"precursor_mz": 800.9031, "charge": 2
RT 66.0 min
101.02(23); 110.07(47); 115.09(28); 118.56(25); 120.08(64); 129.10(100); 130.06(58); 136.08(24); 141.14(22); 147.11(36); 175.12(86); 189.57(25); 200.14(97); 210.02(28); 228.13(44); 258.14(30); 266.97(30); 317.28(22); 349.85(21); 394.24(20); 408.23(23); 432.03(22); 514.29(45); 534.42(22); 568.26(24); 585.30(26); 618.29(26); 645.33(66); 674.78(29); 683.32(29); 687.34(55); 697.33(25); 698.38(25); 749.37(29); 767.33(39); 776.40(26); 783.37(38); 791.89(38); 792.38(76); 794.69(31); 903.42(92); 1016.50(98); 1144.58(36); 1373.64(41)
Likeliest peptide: NINDKLEEMPLER (prob. 0.99)
Modifications: none | Monoisotopic mass: 1599.7927 Da | Mass error: -0.6 ppm | Matched intensity: 47% | Order not fixed by the main ion series: N1-I2, N3-D4, P10-E12
Assignments: y1 (175.12); y4 (514.29); y5 (645.33); y7 (903.42); y8 (1016.50); y9 (1144.58); y11 (1373.64); y11++ (687.34); b2 (228.13); b5 (585.30); b6 (698.38); b5-NH3 (568.26); a2 (200.14); precursor-H2O++ (791.89); precursor-NH3++ (792.38)

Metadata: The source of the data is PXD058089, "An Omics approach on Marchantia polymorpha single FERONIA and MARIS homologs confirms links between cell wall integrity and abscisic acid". Species of origin: Marchantia polymorpha. Experimental condition: run type: fraction series; material: thallus with rhizoids; pooled conditions: Tak-1, Tak-2, Mpfer-1, Mpmri-1; extract: strong cation exchange fractionation; fraction: SCX fraction 8. Digestion protease: trypsin. For these measurements the instrument was Q Exactive Plus and fragmentation was done by HCD.